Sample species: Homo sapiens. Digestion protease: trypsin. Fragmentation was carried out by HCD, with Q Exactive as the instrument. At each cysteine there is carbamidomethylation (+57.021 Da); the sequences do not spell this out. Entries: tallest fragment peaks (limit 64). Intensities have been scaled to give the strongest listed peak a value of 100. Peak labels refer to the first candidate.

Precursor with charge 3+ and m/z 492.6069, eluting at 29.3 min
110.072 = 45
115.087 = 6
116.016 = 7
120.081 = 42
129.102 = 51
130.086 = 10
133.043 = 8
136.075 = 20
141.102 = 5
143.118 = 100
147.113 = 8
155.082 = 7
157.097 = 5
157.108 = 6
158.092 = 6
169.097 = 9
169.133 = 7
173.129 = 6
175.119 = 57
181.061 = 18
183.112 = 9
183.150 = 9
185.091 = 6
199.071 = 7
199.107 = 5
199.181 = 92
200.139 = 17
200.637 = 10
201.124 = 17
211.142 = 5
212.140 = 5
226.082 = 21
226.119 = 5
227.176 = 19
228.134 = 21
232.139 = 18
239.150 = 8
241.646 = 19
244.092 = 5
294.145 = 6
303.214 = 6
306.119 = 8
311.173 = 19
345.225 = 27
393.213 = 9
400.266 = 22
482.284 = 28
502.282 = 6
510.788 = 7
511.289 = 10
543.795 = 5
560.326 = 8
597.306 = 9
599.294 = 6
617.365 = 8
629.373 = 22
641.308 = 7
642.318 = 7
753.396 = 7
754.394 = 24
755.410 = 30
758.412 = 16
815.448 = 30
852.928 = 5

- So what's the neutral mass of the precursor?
  Neutral mass = 3 × (m/z − 1.00728) = 1474.799 Da.

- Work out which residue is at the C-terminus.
  Arginine (R)

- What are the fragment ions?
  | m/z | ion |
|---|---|
| 175.119 | y1 |
| 232.139 | y2 |
| 345.225 | y3 |
| 482.284 | y4 |
| 241.646 | y4++ |
| 597.306 | y5 |
| 510.788 | y9++ |
| 560.326 | y10++ |
| 244.092 | b2 |
| 157.108 | y1-H2O |
| 158.092 | y1-NH3 |
| 502.282 | y9-NH3++ |
| 226.082 | b2-H2O |
| 110.072 | H immonium |

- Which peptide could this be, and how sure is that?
  * ENLVRPGIDHLGR [0.99]

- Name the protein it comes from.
  SR-related and CTD-associated factor 8 (SCAF8, Q9UPN6), residues 1069 to 1081.

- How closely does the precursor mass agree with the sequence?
  Taking 492.6074 as the calculated m/z, the error equals -1.1 ppm.

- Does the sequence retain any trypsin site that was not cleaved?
  Missed cleavages: none.